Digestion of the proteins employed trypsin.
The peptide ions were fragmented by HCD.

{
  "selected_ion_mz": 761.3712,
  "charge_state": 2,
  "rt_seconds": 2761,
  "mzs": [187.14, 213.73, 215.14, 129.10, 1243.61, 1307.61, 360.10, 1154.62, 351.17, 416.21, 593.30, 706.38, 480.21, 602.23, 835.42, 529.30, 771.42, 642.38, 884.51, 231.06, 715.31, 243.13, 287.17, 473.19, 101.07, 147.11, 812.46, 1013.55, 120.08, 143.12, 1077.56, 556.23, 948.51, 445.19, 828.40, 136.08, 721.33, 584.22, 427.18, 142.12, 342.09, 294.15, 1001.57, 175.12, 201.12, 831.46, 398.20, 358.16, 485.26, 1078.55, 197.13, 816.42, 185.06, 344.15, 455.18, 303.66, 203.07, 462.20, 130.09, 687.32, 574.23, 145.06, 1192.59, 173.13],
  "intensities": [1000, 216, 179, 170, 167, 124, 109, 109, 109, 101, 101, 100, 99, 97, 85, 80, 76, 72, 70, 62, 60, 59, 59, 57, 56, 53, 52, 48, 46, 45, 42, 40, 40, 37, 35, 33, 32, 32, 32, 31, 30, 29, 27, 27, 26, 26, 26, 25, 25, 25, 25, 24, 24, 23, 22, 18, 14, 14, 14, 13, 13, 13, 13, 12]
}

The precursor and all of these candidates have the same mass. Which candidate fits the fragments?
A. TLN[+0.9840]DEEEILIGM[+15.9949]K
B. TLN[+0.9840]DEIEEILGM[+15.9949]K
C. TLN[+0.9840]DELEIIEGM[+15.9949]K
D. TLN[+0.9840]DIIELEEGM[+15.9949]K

Answer: C
b and y ion matches: 10 for A, 13 for B, 15 for C and 9 for D.

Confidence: very high, 99%
Peak identities: {"y1-H2O": 129.10, "y1-NH3": 130.09, "y1": 147.11, "a2": 187.14, "b2-H2O": 197.13, "internal N[+0.9840]D-CO": 203.07, "b2": 215.14, "internal N[+0.9840]D": 231.06, "internal EL": 243.13, "y3-CH4SO": 287.17, "y2": 294.15, "internal N[+0.9840]DE-H2O": 342.09, "internal LN[+0.9840]D": 344.15, "y3": 351.17, "internal DEL": 358.16, "internal N[+0.9840]DE": 360.10, "y4-CH4SO": 416.21, "b4-H2O": 427.18, "b4": 445.19, "y4-H2O": 462.20, "internal LN[+0.9840]DE": 473.19, "y4": 480.21, "internal ELEI": 485.26, "y5-CH4SO": 529.30, "b5-H2O": 556.23, "b5": 574.23, "y5": 593.30, "y6-CH4SO": 642.38, "b6": 687.32, "y6": 706.38, "y7-CH4SO": 771.42, "y7": 835.42, "y8-CH4SO": 884.51, "y8": 948.51, "y9-CH4SO": 1013.55, "y9": 1077.56, "y10": 1192.59, "y11-CH4SO": 1243.61, "y11": 1307.61}